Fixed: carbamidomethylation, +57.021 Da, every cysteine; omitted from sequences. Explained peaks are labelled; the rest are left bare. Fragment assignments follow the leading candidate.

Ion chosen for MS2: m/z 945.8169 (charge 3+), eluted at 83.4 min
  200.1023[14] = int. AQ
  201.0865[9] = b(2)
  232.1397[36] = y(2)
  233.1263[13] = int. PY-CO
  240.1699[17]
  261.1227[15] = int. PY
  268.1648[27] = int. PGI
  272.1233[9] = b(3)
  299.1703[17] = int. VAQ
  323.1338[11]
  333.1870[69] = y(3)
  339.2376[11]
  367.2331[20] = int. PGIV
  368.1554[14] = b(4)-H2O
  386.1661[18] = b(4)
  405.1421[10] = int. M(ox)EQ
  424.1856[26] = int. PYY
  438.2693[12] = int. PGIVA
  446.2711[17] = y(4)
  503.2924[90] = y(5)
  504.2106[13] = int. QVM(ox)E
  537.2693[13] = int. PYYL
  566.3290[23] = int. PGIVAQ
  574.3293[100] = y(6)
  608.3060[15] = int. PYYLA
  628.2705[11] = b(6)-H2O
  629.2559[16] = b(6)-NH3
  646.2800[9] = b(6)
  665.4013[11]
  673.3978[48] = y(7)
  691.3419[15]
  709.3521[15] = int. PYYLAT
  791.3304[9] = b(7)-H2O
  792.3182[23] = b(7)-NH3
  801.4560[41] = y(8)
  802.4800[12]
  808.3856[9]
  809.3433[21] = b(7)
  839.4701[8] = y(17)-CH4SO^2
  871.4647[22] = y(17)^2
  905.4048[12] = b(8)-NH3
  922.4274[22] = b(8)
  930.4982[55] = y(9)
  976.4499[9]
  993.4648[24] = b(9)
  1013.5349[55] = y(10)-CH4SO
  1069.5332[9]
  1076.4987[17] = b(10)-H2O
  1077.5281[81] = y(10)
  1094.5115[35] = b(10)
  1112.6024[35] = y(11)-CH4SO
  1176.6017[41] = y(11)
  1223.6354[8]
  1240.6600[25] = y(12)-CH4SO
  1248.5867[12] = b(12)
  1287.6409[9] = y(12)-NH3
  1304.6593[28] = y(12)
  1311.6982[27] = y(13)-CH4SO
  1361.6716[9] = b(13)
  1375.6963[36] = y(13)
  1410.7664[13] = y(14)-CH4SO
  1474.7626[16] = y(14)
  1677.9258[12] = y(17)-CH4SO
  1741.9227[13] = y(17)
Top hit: EAANPYYLATPGIVAQVM(ox)EQVAGLTGR 99%
Molecular formula: C125H199N33O40S
Monoisotopic mass: 2834.4273 Da
Matched intensity: 92%
Precursor neutral mass: 2834.429 Da

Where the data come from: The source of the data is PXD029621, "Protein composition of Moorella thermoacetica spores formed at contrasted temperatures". The biological material was derived from Moorella thermoacetica ATCC 39073. Experimental condition: strain: ATCC 39073; material: spores; treatment: sporulation at 55 °C; medium: meat liver agar; extract: total spore protein extract. Proteolytic enzyme: trypsin. Measured on Exactive Plus (HCD).